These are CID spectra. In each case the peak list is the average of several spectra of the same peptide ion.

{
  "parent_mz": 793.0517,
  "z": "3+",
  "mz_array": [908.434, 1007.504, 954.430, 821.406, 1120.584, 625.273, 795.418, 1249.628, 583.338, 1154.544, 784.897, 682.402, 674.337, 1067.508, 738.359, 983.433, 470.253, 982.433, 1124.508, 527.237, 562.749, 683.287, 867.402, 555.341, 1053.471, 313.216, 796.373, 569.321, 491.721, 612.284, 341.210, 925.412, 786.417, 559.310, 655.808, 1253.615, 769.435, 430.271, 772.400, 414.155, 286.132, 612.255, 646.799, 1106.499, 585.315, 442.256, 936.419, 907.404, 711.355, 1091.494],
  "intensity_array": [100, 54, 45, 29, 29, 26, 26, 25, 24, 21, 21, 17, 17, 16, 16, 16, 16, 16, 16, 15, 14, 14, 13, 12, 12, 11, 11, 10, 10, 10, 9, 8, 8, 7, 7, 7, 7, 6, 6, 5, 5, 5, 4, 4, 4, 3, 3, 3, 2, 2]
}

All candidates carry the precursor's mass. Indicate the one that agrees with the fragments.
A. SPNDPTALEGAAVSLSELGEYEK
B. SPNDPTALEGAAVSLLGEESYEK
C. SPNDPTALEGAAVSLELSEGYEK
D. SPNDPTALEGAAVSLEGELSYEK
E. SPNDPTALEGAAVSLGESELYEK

A fits best.

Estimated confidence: 99%
Fragment ions:
414.16,b4
612.26,b6
625.27,y5
683.29,b7
738.36,y6
796.37,b8
867.40,y7
907.40,b9-H2O
925.41,b9
936.42,y8-H2O
954.43,y8
982.43,b10
983.43,b10 13C
1053.47,b11
1067.51,y9
1106.50,b12-H2O
1124.51,b12
1154.54,y10
1253.62,y11